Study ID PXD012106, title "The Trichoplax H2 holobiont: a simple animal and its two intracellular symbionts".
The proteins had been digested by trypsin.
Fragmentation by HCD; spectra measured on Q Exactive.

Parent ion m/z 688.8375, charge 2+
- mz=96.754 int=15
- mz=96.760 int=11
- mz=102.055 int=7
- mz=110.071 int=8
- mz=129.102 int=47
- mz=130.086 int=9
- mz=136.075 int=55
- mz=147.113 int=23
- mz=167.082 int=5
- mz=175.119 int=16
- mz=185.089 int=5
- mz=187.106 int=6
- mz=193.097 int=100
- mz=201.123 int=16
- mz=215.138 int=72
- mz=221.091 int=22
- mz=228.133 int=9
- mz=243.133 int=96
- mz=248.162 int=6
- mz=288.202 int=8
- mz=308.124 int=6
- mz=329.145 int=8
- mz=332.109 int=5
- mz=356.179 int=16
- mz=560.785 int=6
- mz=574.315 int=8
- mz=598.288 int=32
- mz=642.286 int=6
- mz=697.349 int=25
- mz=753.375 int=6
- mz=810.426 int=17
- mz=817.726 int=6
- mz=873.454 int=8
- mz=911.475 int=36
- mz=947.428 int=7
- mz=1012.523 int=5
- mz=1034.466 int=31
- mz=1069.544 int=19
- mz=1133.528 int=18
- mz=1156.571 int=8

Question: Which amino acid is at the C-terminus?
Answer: Residue: lysine (K).

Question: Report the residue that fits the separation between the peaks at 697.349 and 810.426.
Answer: The gap comes to 113.077. The residue that fits is leucine or isoleucine (L/I), residue mass 113.084.

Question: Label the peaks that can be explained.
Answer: 147.113 is y1; 598.288 is y5; 697.349 is y6; 810.426 is y7; 911.475 is y8; 1012.523 is y9; 1069.544 is y10; 1156.571 is y11; 221.091 is b2; 308.124 is b3; 129.102 is y1-H2O; 130.086 is y1-NH3; 193.097 is a2; 187.106 is int VS; 215.138 is int TL; 136.075 is imm(Y)

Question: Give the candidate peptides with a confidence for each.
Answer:
1. GYSGTTLVSNSYK	0.99